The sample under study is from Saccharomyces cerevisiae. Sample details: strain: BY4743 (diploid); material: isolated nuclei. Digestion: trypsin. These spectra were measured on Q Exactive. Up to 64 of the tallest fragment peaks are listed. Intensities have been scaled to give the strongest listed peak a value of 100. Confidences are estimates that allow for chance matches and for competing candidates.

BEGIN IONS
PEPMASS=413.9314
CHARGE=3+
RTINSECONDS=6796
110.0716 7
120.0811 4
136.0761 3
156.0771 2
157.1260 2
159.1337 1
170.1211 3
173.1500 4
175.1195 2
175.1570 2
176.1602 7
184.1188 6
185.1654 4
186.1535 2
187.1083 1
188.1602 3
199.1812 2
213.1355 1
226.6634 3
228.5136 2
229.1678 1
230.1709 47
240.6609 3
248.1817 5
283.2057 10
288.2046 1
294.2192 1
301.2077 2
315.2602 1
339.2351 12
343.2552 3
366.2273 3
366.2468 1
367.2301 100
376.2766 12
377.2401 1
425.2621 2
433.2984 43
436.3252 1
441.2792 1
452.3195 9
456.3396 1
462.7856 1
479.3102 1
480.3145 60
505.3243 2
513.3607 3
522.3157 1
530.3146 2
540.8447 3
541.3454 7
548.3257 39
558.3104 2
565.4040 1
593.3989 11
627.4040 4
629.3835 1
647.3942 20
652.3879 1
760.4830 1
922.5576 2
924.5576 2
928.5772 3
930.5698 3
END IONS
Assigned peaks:
376.2766 → y1
433.2984 → y2
548.3257 → y3
647.3942 → y4
760.4830 → y5
367.2301 → b1
184.1188 → b1++
480.3145 → b2
240.6609 → b2++
593.3989 → b3
530.3146 → y3-H2O
629.3835 → y4-H2O
339.2351 → a1
452.3195 → a2
565.4040 → a3
110.0716 → imm H
230.1709 → whole tag
Suggested sequence: (+229.16)-HIIVDGK(+229.16)
Posterior probability: 99%
Mods: a TMT 6/10/11-plex tag on the N-terminus and a TMT 6/10/11-plex tag on K7
Molecular formula: C51[13C]8H100N12[15N]2O14
Error: -2.3 ppm
Matched intensity: 76%
Cleavages seen: 6 of 6
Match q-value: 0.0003
Source protein: Glyceraldehyde-3-phosphate dehydrogenase 3 (TDH3, P00359)
Protein positions: 64-70
Observed mass: 1238.772 Da